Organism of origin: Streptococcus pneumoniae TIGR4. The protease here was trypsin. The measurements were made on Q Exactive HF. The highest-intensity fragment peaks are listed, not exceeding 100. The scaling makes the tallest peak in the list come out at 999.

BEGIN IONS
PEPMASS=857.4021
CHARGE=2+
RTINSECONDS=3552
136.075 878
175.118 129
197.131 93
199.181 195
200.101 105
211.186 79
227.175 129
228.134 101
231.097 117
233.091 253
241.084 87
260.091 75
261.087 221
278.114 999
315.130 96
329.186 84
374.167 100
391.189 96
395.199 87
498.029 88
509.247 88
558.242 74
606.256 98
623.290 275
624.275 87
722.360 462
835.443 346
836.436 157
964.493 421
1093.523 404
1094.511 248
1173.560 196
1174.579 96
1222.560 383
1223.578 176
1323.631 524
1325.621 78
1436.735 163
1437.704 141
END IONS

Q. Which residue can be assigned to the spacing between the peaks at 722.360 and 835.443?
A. Subtraction gives 113.083, which matches the residue mass of leucine or isoleucine (L/I) (113.084).

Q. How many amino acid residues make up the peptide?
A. Peptide length = 14 residues.

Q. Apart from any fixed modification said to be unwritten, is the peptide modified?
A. No modification to report.

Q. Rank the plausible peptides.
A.
1) YNLTEEEIVNNGYR (confidence 90%)

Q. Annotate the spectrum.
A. 175.118 y1 | 395.199 y3 | 509.247 y4 | 623.290 y5 | 722.360 y6 | 835.443 y7 | 964.493 y8 | 1093.523 y9 | 1222.560 y10 | 1323.631 y11 | 278.114 b2 | 606.256 y5-17 | 261.087 b2-17 | 374.167 b3-17 | 228.134 int. NL | 231.097 int. TE | 136.075 Y immonium

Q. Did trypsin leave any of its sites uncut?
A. None.